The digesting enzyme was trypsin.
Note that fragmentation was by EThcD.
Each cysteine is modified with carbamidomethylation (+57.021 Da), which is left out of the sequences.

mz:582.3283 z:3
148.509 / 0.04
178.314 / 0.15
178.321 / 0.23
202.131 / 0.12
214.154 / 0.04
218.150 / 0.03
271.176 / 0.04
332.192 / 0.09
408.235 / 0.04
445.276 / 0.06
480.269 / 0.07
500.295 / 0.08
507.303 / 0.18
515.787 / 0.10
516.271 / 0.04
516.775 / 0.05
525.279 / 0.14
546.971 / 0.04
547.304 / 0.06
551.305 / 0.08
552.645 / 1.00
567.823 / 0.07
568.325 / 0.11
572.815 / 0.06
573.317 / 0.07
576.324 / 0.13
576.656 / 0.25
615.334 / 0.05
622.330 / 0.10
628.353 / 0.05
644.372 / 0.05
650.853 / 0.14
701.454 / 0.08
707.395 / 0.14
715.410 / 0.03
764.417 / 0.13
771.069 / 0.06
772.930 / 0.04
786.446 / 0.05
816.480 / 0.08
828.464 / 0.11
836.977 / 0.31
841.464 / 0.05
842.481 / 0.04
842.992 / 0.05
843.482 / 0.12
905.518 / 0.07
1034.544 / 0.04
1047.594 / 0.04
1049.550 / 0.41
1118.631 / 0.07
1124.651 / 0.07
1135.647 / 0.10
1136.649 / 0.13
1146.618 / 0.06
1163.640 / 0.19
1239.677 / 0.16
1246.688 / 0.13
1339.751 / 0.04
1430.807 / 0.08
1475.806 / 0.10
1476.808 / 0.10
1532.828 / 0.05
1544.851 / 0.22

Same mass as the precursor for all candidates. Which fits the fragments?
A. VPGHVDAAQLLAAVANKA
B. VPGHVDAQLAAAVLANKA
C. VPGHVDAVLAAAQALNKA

VPGHVDAVLAAAQALNKA, candidate C. Ion types: b, y, c and z; matched: 23 for A, 23 for B and 35 for C.

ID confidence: 0.99
Peaks accounted for: 836.977 -> c17^2; 576.656 -> precursor-17^3; 1544.851 -> c16; 507.303 -> c5; 1239.677 -> z13; 650.853 -> b14^2; 707.395 -> b15^2; 764.417 -> b16^2; 576.324 -> precursor-18^3; 1246.688 -> c13; 202.131 -> z2; 828.464 -> b17^2; 515.787 -> b11^2; 1476.808 -> z15+1; 622.330 -> c6; 1475.806 -> z15; 332.192 -> y3; 1430.807 -> c15; 500.295 -> z5; 551.305 -> b12^2; 1124.651 -> z12; 905.518 -> c9; 480.269 -> b10^2; 1118.631 -> c12; 445.276 -> y4; 841.464 -> z9; 615.334 -> b13^2; 786.446 -> y8; 628.353 -> z6; 644.372 -> y6; 1532.828 -> z16; 271.176 -> c3; 408.235 -> c4; 772.930 -> c16^2; 214.154 -> c2; 1339.751 -> z14+1; 1047.594 -> c11; 218.150 -> y2; 715.410 -> y7